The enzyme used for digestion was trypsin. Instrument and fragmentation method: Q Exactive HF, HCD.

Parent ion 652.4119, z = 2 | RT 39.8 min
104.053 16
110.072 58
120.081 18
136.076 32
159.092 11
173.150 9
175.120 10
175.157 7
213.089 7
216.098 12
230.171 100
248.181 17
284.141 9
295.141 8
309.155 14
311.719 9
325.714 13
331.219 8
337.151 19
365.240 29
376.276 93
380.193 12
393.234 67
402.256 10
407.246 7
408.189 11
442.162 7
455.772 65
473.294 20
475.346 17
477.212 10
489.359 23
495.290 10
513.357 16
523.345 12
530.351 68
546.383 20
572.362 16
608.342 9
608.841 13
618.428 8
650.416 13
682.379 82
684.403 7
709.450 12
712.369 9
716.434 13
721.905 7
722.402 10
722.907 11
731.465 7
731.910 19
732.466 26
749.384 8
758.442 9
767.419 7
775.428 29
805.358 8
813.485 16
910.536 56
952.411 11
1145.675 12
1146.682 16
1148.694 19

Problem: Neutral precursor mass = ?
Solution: Neutral mass = 2 × (m/z − 1.00728) = 1302.809 Da.

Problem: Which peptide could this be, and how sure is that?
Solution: [TMT6plex]-TAAVWAVK[TMT6plex]
Confidence in the match: 0.99

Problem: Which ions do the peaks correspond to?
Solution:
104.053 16 unknown
110.072 58 unknown
120.081 18 unknown
136.076 32 unknown
159.092 11 immonium W
173.150 9 unknown
175.120 10 unknown
175.157 7 unknown
213.089 7 unknown
216.098 12 unknown
230.171 100 whole tag
248.181 17 unknown
284.141 9 unknown
295.141 8 unknown
309.155 14 unknown
311.719 9 unknown
325.714 13 unknown
331.219 8 b(1)
337.151 19 unknown
365.240 29 unknown
376.276 93 y(1)
380.193 12 unknown
393.234 67 unknown
402.256 10 b(2)
407.246 7 unknown
408.189 11 unknown
442.162 7 unknown
455.772 65 unknown
473.294 20 b(3)
475.346 17 y(2)
477.212 10 unknown
489.359 23 unknown
495.290 10 unknown
513.357 16 unknown
523.345 12 unknown
530.351 68 unknown
546.383 20 y(3)
572.362 16 b(4)
608.342 9 unknown
608.841 13 unknown
618.428 8 unknown
650.416 13 unknown
682.379 82 unknown
684.403 7 unknown
709.450 12 unknown
712.369 9 unknown
716.434 13 unknown
721.905 7 unknown
722.402 10 unknown
722.907 11 unknown
731.465 7 unknown
731.910 19 unknown
732.466 26 y(4)
749.384 8 unknown
758.442 9 b(5)
767.419 7 unknown
775.428 29 unknown
805.358 8 unknown
813.485 16 unknown
910.536 56 b(7)-H2O
952.411 11 unknown
1145.675 12 unknown
1146.682 16 unknown
1148.694 19 unknown

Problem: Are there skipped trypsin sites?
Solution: No missed cleavages.